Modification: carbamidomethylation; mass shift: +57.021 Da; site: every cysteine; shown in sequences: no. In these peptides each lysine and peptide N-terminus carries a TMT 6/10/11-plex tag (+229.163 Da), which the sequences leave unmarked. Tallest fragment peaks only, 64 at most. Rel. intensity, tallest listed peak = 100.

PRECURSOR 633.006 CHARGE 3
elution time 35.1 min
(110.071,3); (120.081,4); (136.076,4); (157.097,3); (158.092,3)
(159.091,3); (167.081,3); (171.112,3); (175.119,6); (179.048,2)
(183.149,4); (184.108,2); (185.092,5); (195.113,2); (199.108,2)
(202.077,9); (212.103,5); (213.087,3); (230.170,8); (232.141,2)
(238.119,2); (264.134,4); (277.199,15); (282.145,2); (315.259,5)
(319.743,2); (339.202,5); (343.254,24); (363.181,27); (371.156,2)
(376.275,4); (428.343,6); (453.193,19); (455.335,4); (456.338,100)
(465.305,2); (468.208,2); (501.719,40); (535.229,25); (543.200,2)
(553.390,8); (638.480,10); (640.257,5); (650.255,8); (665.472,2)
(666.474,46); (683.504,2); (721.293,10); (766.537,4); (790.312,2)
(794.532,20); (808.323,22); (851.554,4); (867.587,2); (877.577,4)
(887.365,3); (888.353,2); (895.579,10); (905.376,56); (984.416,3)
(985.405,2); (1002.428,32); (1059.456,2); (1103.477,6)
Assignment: LIPIQTPPSADGDMGR
Estimated confidence: firm, 99%
Modifications: only the fixed ones
Molecular formula: C79[13C]4H138N21[15N]O26S
Monoisotopic mass: 1895.9978 Da
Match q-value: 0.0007
Source protein: DUF2723 domain-containing protein (EU348_11280, A0A411DN68)
Observed mass: 1895.996 Da
Assignments: internal-PS-CO 157.10; y1-NH3 158.09; internal-PS-H2O 167.08; internal-TP-CO 171.11; y1 175.12; internal-PS 185.09; internal-PP 195.11; internal-TP 199.11; tag ion 230.17; y2 232.14; internal-PPS-H2O 264.13; internal-PPS 282.15; a1 315.26; internal-PIQ 339.20; b1 343.25; y3 363.18; internal-PSAD 371.16; a2 428.34; y9²⁺ 453.19; b2 456.34; internal-PPSAD 468.21; y10²⁺ 501.72; y5 535.23; internal-PSADGD 543.20; b3 553.39; a4 638.48; y6 650.26; b4 666.47; y7 721.29; a5 766.54; y8-H2O 790.31; b5 794.53; y8 808.32; a6 867.59; b6-H2O 877.58; y9-H2O 887.37; y9-NH3 888.35; b6 895.58; y9 905.38; y10-H2O 984.42; y10-NH3 985.41; y10 1002.43; y11 1103.48

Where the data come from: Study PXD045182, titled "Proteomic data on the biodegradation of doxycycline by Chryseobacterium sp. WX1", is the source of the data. The analysed material came from Chryseobacterium sp. P567. Experimental condition: strain: WX1; material: cells; time: 24 h; medium: doxycycline degradation medium. Digestion enzyme: trypsin. These are HCD spectra acquired on Orbitrap Exploris 480.